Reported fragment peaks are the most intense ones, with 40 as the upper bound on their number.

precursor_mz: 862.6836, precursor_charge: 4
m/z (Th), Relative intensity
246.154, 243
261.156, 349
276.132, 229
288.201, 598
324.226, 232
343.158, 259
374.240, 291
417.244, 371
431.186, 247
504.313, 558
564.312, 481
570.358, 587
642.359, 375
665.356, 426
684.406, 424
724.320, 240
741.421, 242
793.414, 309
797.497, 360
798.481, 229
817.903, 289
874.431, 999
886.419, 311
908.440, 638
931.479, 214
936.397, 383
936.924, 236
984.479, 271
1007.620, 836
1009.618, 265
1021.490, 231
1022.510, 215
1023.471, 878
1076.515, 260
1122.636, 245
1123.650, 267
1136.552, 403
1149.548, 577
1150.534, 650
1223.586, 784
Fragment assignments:
288.201: y2
417.244: y3
564.312: y4
665.356: y5
793.414: y6
817.903: b14²⁺
908.440: y7
1022.510: b18-H2O²⁺
1023.471: y8
1076.515: b9
1136.552: y9
1223.586: y10
Top candidate: VLEKEESNFKPFGEIINSYSLDDQTFEIR
Match confidence: fairly confident
Modified residues: none; Molecular formula: C155H235N37O52; Calculated mass: 3446.6882 Da; Precursor mass error: +5.0 ppm; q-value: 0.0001; From protein: Histone acetyltransferase type B catalytic subunit (TRIADDRAFT_53567, B3RPJ9); Protein positions: 114-142; Observed mass: 3446.705 Da

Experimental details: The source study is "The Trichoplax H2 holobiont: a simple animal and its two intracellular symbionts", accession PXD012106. Sample organism: Trichoplax sp. H2. Recorded for this sample: material: whole animals. Enzyme: trypsin. Acquisition: HCD on Q Exactive.